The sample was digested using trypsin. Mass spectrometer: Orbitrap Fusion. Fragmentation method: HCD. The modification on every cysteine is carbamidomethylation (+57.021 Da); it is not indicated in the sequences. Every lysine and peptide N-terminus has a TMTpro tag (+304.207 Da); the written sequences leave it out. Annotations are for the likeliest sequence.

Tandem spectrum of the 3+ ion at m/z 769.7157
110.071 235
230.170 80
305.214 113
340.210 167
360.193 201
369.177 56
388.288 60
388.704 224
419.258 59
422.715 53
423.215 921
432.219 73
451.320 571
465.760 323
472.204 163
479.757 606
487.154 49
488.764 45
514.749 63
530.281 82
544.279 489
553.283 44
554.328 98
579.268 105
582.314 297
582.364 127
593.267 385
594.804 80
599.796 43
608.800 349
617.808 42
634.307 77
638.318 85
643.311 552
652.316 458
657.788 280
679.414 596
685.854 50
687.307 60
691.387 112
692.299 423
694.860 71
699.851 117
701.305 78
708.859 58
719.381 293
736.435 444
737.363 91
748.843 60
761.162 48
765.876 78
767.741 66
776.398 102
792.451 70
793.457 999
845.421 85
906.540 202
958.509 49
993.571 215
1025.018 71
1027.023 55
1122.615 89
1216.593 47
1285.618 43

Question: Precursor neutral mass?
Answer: Neutral mass: 2306.125 Da; formula: (m/z − 1.00728) × 3.

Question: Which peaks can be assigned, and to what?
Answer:
ion	m/z
immonium H	110.071
whole tag	305.214
y3^2	340.210
b4^2	360.193
b5^2	388.704
b2	419.258
b6-H3PO4^2	423.215
y1	451.320
b6^2	472.204
b7-H3PO4^2	479.757
b8-H3PO4^2	544.279
a3	554.328
y2	582.364
b8^2	593.267
b9-H3PO4^2	608.800
b10-H3PO4^2	652.316
b9^2	657.788
y3	679.414
a4	691.387
b10-H2O^2	692.299
b10^2	701.305
b11-H3PO4^2	708.859
b4	719.381
y4	736.435
b12-H3PO4^2	737.363
b11-H2O^2	748.843
b13-H3PO4^2	765.876
b5	776.398
y5	793.457
b6-H3PO4	845.421
y6	906.540
b7-H3PO4	958.509
y7	993.571
y8	1122.615
b9-H3PO4	1216.593

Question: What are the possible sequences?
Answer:
- GGYHGS(+79.97)LEESLGGPMK (very high)

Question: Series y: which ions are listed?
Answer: y1, y2, y3, y4, y5, y6, y7 and y8.

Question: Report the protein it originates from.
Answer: Transcription factor HIVEP2 (Hivep2, Q3UHF7), residues 309 to 324.

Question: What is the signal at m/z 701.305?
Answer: The ion observed at m/z 701.305 is b10^2. It represents the first 10 residues (GGYHGSLEES), charge 2+.

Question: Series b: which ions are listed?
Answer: b2, b4, b5, b6, b8, b9 and b10.